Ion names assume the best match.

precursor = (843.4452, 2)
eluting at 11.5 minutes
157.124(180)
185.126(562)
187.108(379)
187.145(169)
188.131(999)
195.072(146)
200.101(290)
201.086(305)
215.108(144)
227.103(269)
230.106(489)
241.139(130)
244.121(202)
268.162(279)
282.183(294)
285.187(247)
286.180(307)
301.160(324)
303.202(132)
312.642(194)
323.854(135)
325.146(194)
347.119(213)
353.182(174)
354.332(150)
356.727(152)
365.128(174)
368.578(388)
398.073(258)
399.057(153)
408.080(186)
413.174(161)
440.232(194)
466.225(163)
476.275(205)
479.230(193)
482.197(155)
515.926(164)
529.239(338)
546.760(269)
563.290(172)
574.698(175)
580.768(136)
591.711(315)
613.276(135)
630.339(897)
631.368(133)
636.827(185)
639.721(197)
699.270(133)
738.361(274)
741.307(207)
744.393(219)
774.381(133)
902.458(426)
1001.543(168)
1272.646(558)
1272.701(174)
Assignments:
476.275,y4
630.339,y6 +PG
744.393,y7 +N
902.458,y9 +SA
1001.543,y10 +V
1272.646,y13 +PSS
636.827,y13++
185.126,b2 +AL
286.180,b3 +T
268.162,b3-H2O
Peptide: ALTQPSSVSANPGETVK 0.99
Mods: none; Theoretical neutral mass: 1684.8632 Da; Precursor error: +7.5 ppm; Intensity explained: 26%; Bond coverage: 8 of 16; Observed mass: 1684.876 Da; Stretches of unproven order: A1-L2, P5-S7, S9-A10, P12-G13, E14-K17

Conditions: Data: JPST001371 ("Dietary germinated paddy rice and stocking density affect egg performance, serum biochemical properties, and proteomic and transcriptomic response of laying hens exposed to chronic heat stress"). Organism of origin: Gallus gallus. The digesting enzyme was trypsin.